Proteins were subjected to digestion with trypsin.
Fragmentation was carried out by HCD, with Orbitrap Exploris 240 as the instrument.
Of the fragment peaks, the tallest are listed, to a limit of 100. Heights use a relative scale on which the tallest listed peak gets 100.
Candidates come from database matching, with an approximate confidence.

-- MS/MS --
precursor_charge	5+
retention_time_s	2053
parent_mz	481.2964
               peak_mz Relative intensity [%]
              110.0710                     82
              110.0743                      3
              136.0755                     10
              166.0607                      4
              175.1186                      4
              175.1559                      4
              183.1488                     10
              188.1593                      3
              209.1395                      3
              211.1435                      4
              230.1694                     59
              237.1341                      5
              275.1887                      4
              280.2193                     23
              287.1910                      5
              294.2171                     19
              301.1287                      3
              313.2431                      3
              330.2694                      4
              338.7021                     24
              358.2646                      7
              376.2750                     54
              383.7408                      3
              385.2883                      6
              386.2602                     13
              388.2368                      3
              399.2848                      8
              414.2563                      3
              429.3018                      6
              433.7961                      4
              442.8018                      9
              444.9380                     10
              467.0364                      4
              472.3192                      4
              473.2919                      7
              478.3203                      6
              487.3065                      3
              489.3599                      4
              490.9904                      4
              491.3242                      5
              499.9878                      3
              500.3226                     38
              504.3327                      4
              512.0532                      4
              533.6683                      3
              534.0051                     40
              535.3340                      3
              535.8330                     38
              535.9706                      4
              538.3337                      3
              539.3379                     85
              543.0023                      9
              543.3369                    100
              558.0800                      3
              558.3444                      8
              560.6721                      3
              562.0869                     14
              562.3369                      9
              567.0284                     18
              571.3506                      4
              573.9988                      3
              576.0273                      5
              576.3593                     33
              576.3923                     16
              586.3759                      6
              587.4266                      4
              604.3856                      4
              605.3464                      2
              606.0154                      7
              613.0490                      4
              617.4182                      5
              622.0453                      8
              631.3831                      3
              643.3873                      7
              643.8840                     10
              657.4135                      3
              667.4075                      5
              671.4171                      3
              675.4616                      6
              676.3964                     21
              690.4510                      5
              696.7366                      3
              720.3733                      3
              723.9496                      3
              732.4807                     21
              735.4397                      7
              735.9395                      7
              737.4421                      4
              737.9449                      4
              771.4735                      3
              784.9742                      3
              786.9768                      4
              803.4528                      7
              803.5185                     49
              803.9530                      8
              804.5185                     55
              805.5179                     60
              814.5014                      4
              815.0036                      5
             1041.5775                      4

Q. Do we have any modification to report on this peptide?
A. Yes, a TMT 6/10/11-plex tag on the N-terminus, a TMT 6/10/11-plex tag on K1, a TMT 6/10/11-plex tag on K8 and a TMT 6/10/11-plex tag on K13.

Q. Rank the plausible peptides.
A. (+229.16)-K(+229.16)PISADAK(+229.16)EVHYK(+229.16) (near certain, 99%)

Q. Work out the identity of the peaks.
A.
Imm-H: 110.07
Imm-Y: 136.08
int PI-CO: 183.15
int VH-CO: 209.14
int PI: 211.14
whole tag: 230.17
int VH: 237.13
b1++: 294.22
int HY: 301.13
y3++: 338.70
y1-H2O: 358.26
y1: 376.28
y4++: 388.24
b3++: 399.28
int AK(+229.16): 429.30
b4-H2O++: 433.80
b4++: 442.80
y7+++: 444.94
b5++: 478.32
int K(+229.16)E: 487.31
b8+++: 500.32
b6++: 535.83
y10+++: 535.97
y2: 539.34
b9+++: 543.34
int AK(+229.16)E: 558.34
b7++: 571.35
b10+++: 576.36
int K(+229.16)EV: 586.38
b1: 587.43
y12+++: 606.02
b11+++: 622.05
y6++: 631.38
int AK(+229.16)EV: 657.41
y3: 676.40
y10++: 803.45
y10++ 13C: 803.95
b9++: 814.50
b9++ 13C: 815.00

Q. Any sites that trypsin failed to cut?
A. The number of missed sites is 1: after K8.

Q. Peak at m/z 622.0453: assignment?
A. The ion b11+++ gives the peak at m/z 622.0453; it corresponds to the first 11 residues (KPISADAKEVH), charge 3+.